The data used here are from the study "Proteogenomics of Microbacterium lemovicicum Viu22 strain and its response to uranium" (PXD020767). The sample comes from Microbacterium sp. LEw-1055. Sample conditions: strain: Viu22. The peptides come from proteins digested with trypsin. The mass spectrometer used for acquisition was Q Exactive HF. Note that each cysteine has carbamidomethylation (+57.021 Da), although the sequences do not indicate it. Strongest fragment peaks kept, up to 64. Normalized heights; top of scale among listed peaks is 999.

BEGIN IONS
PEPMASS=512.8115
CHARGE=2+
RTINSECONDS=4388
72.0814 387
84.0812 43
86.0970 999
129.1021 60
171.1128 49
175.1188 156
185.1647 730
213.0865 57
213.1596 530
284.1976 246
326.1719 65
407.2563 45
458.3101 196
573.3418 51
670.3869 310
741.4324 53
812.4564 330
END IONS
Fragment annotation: 175.1188 -> y1 | 458.3101 -> y4 | 573.3418 -> y5 | 670.3869 -> y6 | 741.4324 -> y7 | 812.4564 -> y8 | 213.1596 -> b2 | 284.1976 -> b3 | 185.1647 -> a2 | 171.1128 -> int. VA | 213.0865 -> int. PD | 326.1719 -> int. PDI | 72.0814 -> imm V | 86.0970 -> imm L/I
Possible sequences:
#1 LVAAPDILGR	firm
Calculated monoisotopic mass: 1023.6077 Da
Mass error: +0.7 ppm
Matched intensity: 97%
Bond coverage: 6 of 9
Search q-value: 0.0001
Measured neutral mass: 1023.608 Da